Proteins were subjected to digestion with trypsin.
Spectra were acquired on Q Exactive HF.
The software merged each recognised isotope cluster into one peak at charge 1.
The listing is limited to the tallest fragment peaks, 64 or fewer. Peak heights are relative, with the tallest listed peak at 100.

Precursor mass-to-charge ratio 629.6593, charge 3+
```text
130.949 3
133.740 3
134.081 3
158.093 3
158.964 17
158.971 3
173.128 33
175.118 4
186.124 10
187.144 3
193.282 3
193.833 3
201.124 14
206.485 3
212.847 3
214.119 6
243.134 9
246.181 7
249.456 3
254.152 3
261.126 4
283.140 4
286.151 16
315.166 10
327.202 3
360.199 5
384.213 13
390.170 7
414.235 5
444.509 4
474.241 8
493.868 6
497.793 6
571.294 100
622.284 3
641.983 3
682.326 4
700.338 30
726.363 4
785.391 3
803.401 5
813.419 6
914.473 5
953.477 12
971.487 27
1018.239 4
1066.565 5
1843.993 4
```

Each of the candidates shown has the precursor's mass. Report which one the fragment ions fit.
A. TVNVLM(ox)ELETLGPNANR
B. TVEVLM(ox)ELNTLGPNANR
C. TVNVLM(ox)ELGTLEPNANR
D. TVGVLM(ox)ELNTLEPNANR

TVNVLM(ox)ELGTLEPNANR, labeled C.

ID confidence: confident
Annotated peaks: 175.118 = y1, 360.199 = y3, 474.241 = y4, 571.294 = y5, 286.151 = y5++, 700.338 = y6, 813.419 = y7, 914.473 = y8, 971.487 = y9, 201.124 = b2, 315.166 = b3, 414.235 = b4, 803.401 = b7, 158.093 = y1-NH3, 682.326 = y6-H2O, 953.477 = y9-H2O, 1066.565 = y10-H2O, 785.391 = b7-H2O, 173.128 = a2, 186.124 = VN-CO internal, 214.119 = VN internal, 243.134 = EL internal, 261.126 = LM(ox) internal, 283.140 = PNA internal, 327.202 = NVL internal, 390.170 = LM(ox)E internal